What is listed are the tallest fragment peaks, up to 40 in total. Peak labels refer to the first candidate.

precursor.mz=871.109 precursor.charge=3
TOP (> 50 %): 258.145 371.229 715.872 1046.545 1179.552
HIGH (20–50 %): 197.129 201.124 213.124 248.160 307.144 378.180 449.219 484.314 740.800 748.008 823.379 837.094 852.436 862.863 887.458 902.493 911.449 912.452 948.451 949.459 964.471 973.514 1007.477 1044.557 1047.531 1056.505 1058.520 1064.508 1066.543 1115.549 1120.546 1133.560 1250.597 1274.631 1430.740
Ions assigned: 307.144 = y2 +C(+57.02)K, 378.180 = y3 +A, 449.219 = y4 +A, 823.379 = y7 +NM(+15.99)L, 1179.552 = y11, 1250.597 = y12 +A, 1120.546 = y21++, 258.145 = b3 +SAV, 371.229 = b4 +L, 484.314 = b5 +I, 1115.549 = y11-CH4SO
What it could be:
1. SAVLISSKPGC(+57.02)FIAGADINM(+15.99)LAAC(+57.02)K picked at isotope +1 0.90
Elemental formula: C112H188N30O35S3 | Calculated monoisotopic mass: 2609.3016 Da | Intensity explained: 33% | Neutral mass: 2610.305 Da (M+1 peak) | Residues the ladder does not order: S1-V3, S6-I13, G15-I18, N19-L21, C24-K25

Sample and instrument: The study's record names Homo sapiens and Mus musculus. Sample conditions: strain: hiPSC-derived induced neurons; material: induced neurons; time: 3 weeks; extract: postsynaptic density fraction. Proteins were digested with trypsin. For these measurements the instrument was Q Exactive and fragmentation was done by HCD.